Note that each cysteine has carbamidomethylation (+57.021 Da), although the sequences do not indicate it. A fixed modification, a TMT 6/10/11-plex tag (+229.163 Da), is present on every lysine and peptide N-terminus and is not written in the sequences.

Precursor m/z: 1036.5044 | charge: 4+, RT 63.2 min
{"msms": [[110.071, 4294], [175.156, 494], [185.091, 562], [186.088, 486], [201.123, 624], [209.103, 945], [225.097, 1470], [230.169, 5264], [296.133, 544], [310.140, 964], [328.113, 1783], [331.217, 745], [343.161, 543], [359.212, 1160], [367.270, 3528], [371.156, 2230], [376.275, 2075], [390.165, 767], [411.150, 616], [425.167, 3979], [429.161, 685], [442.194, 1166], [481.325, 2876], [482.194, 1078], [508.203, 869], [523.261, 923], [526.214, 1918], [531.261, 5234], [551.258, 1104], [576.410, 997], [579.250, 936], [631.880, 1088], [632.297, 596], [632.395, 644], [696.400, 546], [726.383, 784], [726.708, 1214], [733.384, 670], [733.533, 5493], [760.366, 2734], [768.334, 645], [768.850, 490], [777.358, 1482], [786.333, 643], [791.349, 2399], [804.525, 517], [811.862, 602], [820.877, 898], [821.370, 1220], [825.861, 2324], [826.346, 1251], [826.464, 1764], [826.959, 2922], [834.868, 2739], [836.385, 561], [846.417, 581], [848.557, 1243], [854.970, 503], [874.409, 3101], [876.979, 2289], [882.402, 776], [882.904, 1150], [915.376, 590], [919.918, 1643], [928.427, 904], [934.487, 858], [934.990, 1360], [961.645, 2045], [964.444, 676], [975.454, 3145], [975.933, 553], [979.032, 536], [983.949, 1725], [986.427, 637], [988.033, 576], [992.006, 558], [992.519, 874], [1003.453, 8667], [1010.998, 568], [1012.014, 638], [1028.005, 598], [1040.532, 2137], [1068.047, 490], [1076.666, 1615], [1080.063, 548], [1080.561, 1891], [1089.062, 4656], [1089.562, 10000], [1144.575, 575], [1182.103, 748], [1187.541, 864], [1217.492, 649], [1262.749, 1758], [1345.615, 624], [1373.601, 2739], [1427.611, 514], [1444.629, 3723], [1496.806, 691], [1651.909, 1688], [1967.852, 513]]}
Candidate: EGDTQNEPSGEAHSLGQPPDDTPYEWDLDKK
Probability: 99%
Calculated mass: 4141.9961 Da; Error: -1.8 ppm; Explained intensity: 81%; Cleavages seen: 24 of 30; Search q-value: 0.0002; Protein: 17S U2 SnRNP complex component HTATSF1 (Htatsf1, Q8BGC0); Location: 28-58; Protein's organism: Mus musculus
Explained peaks:
- y14²⁺ isotope, 1089.562
- b7, 1003.453
- y2, 733.533
- whole tag, 230.169
- b3, 531.261
- y14²⁺, 1089.062
- imm. H, 110.071
- internal PPDD, 425.167
- b12, 1444.629
- y2²⁺, 367.270
- a7, 975.454
- b6, 874.409
- y9²⁺ isotope, 826.959
- y4²⁺, 481.325
- b14²⁺, 834.868
- b11, 1373.601
- b5, 760.366
- b13²⁺, 791.349
- b14-H2O²⁺, 825.861
- y10²⁺, 876.979
- internal EPSG, 371.156
- y13²⁺, 1040.532
- y1, 376.275
- y4, 961.645
- internal PPDDT, 526.214
- internal PDD, 328.113
- y9²⁺, 826.464
- y6, 1262.749
- b17²⁺, 983.949
- y9, 1651.909
- b16²⁺, 919.918
- y5, 1076.666
- internal HS, 225.097
- y11²⁺ isotope, 934.990
- b14-NH3²⁺, 826.346
- y3, 848.557
- internal PSGEA, 442.194
- b1, 359.212
- b15-NH3²⁺, 882.904
- y6²⁺, 631.880
- internal PPD, 310.140
- internal AH, 209.103
- internal PSGEAH, 579.250
- b9, 1187.541
- y11²⁺, 934.487
- y14³⁺, 726.383
- b15-H2O²⁺, 882.402
- internal PYE, 390.165
- a1, 331.217
- internal PDDT, 429.161
- b7-NH3, 986.427
- internal SL, 201.123
- a6, 846.417
- y15-NH3²⁺, 1144.575
- internal PS, 185.091
- y12²⁺, 992.006
- y14-H2O²⁺, 1080.063
- y7²⁺, 696.400
- internal AHS, 296.133
- b12-NH3, 1427.611
- internal GQ, 186.088

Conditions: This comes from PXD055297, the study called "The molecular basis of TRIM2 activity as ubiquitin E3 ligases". Species in the dataset: Homo sapiens and Mus musculus. Recorded for this sample: method: TMT isobaric labelling, high pH reversed-phase fractionation, nanoLC-MS/MS DDA; fraction: fraction 7. The protein sample was treated with trypsin for digestion. Ions fragmented via HCD.